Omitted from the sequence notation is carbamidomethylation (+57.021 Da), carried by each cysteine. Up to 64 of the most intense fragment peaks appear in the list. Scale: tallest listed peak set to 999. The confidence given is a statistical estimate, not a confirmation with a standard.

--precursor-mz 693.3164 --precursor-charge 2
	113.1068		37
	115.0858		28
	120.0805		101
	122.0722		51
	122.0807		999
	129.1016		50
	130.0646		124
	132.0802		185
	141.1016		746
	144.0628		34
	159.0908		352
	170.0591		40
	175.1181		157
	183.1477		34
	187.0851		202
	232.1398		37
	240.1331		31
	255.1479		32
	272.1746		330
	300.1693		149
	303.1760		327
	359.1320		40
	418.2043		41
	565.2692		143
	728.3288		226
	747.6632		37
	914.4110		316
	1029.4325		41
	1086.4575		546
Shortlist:
- LWGDWYFDAGR (98%)
Modified residues: none
Error: -1.3 ppm
Intensity explained: 52%
Bonds covered: 9 of 10
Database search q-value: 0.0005
Residues whose order the peaks leave open: L1-W2
Annotation:
- 175.1181: y1
- 232.1398: y2
- 303.1760: y3
- 418.2043: y4
- 565.2692: y5
- 728.3288: y6
- 914.4110: y7
- 1029.4325: y8
- 1086.4575: y9
- 300.1693: b2
- 272.1746: a2
- 359.1320: WGD internal
- 120.0805: Imm-F
- 159.0908: Imm-W

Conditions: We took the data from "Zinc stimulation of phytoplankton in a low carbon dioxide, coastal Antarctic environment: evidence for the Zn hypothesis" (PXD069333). Experimental condition: organism: marine phytoplankton community (marine metagenome); material: seawater particulate biomass on GFF filter; setting: coastal Antarctic surface ocean, shipboard incubation; treatment: iron + zinc. Proteins were proteolysed with trypsin. Spectra from Orbitrap Fusion.